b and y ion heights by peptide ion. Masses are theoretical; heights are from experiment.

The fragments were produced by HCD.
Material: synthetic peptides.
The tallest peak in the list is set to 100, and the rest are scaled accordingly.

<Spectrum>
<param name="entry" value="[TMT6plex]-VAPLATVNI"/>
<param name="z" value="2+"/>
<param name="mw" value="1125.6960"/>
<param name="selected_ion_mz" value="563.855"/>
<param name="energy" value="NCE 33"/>
<mzs>132.102 246.145 329.239 345.213 400.276 497.328 610.413 681.450 782.497 881.566 995.609</mzs>
<intensities>6 50 11 5 47 4 66 92 100 30 6</intensities>
<annotation>"y1" "y2" "b1" "y3" "b2" "b3" "b4" "b5" "b6" "b7" "b8"</annotation>
</Spectrum>

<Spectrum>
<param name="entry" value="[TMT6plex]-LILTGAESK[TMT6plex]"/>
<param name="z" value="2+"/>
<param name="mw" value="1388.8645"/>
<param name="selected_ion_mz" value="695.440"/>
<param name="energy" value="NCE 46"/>
<mzs>343.254 376.276 456.338 463.308 569.422 592.350 663.387 670.470 720.409 727.492 798.529 821.457 927.571 934.541 1047.625</mzs>
<intensities>100 16 50 19 16 6 5 6 10 8 4 9 2 5 1</intensities>
<annotation>"b1" "y1" "b2" "y2" "b3" "y3" "y4" "b4" "y5" "b5" "b6" "y6" "b7" "y7" "y8"</annotation>
</Spectrum>

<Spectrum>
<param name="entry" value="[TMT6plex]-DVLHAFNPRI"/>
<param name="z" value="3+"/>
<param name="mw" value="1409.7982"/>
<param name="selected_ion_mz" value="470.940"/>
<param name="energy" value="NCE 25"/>
<mzs>347.708 383.226 385.256 427.735 444.266 499.299 557.350 646.367 717.404</mzs>
<intensities>100 50 12 25 25 25 88 50 50</intensities>
<annotation>"b4^2+" "b5^2+" "y3" "y7^2+" "b2" "y4" "b3" "y5" "y6"</annotation>
</Spectrum>

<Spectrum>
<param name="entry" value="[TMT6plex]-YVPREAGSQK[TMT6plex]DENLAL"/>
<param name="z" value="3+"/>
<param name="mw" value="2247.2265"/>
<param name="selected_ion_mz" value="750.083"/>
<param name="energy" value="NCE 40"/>
<mzs>132.102 203.139 373.232 393.234 437.753 492.302 501.782 516.300 545.298 589.355 609.327 787.956 830.447 845.470 878.973 909.991 928.507 967.013 1023.555 1217.648 1303.706</mzs>
<intensities>19 14 16 83 5 100 3 6 2 1 4 1 2 8 3 3 7 11 1 3 2</intensities>
<annotation>"y1" "y2" "b4^2+" "b1" "b5^2+" "b2" "b7^2+" "y7^2+" "b8^2+" "b3" "b9^2+" "b10^2+" "y13^2+" "b11^2+" "y14^2+" "b12^2+" "y15^2+" "b13^2+" "b14^2+" "b9" "y10"</annotation>
</Spectrum>

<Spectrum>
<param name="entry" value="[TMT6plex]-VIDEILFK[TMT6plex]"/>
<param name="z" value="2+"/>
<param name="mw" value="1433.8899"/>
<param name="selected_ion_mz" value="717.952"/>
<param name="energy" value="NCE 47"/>
<mzs>329.239 376.276 442.323 523.344 557.350 636.428 686.392 749.512 799.476 878.555 912.560 993.582 1106.666</mzs>
<intensities>100 46 21 33 86 19 65 4 16 3 6 2 2</intensities>
<annotation>"b1" "y1" "b2" "y2" "b3" "y3" "b4" "y4" "b5" "y5" "b6" "y6" "y7"</annotation>
</Spectrum>

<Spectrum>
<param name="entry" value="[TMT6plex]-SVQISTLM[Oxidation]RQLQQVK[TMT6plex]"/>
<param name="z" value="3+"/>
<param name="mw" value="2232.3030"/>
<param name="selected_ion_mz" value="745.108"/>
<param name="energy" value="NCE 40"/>
<mzs>317.202 376.276 416.271 475.344 544.329 564.856 603.403 631.360 638.374 657.413 731.461 744.445 745.440 844.545 845.493 879.990 958.577 972.604</mzs>
<intensities>47 100 32 30 66 11 28 2 1 34 24 48 76 17 27 1 18 15</intensities>
<annotation>"b1" "y1" "b2" "y2" "b3" "y7^2+" "y3" "b9^2+" "y8^2+" "b4" "y4" "b5" "y10^2+" "y5" "b6" "b13^2+" "b7" "y6"</annotation>
</Spectrum>

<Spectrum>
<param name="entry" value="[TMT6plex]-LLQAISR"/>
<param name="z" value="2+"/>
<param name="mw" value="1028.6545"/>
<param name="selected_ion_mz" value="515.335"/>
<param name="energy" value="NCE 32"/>
<mzs>175.119 262.151 343.254 375.235 446.272 456.338 574.331 584.397 655.434 687.415 768.518 855.550</mzs>
<intensities>67 8 43 4 10 26 21 39 100 61 55 36</intensities>
<annotation>"y1" "y2" "b1" "y3" "y4" "b2" "y5" "b3" "b4" "y6" "b5" "b6"</annotation>
</Spectrum>

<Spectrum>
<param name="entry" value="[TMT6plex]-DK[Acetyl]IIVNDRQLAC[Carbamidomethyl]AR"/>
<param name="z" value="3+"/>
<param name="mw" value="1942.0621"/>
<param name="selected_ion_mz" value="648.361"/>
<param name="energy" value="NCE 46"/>
<mzs>175.119 246.156 258.155 345.197 406.187 437.737 477.224 495.251 515.303 552.272 590.308 601.807 613.359 628.387 658.349 677.388 718.366 733.930 741.471 769.449 799.943 840.539 954.582 1069.609</mzs>
<intensities>48 12 3 32 9 17 19 1 100 2 14 2 6 58 2 4 14 2 19 2 4 4 1 1</intensities>
<annotation>"y1" "y2" "b2^2+" "b1" "y3" "y7^2+" "y4" "y8^2+" "b2" "y9^2+" "y5" "y10^2+" "b8^2+" "b3" "y11^2+" "b9^2+" "y6" "b10^2+" "b4" "b11^2+" "y13^2+" "b5" "b6" "b7"</annotation>
</Spectrum>

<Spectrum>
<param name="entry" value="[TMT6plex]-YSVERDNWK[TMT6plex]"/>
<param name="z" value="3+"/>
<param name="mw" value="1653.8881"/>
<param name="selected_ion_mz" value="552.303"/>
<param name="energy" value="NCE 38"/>
<mzs>281.681 376.276 393.234 432.742 474.267 480.266 490.256 538.788 547.277 562.355 579.334 588.322 631.838 640.317 676.398 708.377 791.425 979.505 1093.548</mzs>
<intensities>1 100 26 14 30 45 36 5 14 42 44 7 32 5 27 30 21 3 1</intensities>
<annotation>"y2^2+" "y1" "b1" "b5^2+" "y5^2+" "b2" "b6^2+" "y6^2+" "b7^2+" "y2" "b3" "y7^2+" "y8^2+" "b8^2+" "y3" "b4" "y4" "b6" "b7"</annotation>
</Spectrum>

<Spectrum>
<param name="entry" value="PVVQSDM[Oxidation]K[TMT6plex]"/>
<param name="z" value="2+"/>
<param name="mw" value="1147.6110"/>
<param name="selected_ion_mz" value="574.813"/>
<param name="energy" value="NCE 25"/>
<mzs>197.128 296.197 376.276 424.255 427.218 476.752 511.287 523.311 526.286 626.314 638.338 725.370 853.429 952.497</mzs>
<intensities>74 61 15 32 17 100 10 22 7 18 26 92 73 47</intensities>
<annotation>"b2" "b3" "y1" "b4" "y5^2+" "y6^2+" "b5" "y2" "y7^2+" "b6" "y3" "y4" "y5" "y6"</annotation>
</Spectrum>

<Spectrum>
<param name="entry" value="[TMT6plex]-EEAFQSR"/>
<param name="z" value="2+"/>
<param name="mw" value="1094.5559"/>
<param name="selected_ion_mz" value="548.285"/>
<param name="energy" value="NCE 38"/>
<mzs>175.119 262.151 359.213 390.210 488.255 537.278 559.292 608.315 706.361 737.358 834.419 921.452</mzs>
<intensities>79 9 31 6 45 12 100 37 78 36 41 21</intensities>
<annotation>"y1" "y2" "b1" "y3" "b2" "y4" "b3" "y5" "b4" "y6" "b5" "b6"</annotation>
</Spectrum>

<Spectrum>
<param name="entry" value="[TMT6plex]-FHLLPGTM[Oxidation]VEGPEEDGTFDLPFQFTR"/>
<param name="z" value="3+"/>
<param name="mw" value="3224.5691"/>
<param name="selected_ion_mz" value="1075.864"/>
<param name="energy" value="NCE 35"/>
<mzs>175.119 276.167 314.194 370.736 377.239 423.235 447.774 498.297 514.298 551.294 571.815 621.349 627.382 685.871 698.362 714.381 740.466 795.415 837.518 894.540 908.499 995.588 1023.526 1142.623 1170.594 1241.691 1271.642 1328.663 1370.734 1427.755 1443.690 1572.733 1701.776 1798.828 1855.850 1984.892</mzs>
<intensities>5 4 3 4 9 7 2 4 30 5 8 2 54 2 4 2 100 51 1 3 44 4 13 5 13 3 5 23 6 4 12 7 2 6 8 2</intensities>
<annotation>"y1" "y2" "b3^2+" "b4^2+" "b1" "y3" "b6^2+" "b7^2+" "b2" "y4" "b8^2+" "b9^2+" "b3" "b10^2+" "y5" "b11^2+" "b4" "y6" "b5" "b6" "y7" "b7" "y8" "b8" "y9" "b9" "y10" "y11" "b10" "b11" "y12" "y13" "y14" "y15" "y16" "y17"</annotation>
</Spectrum>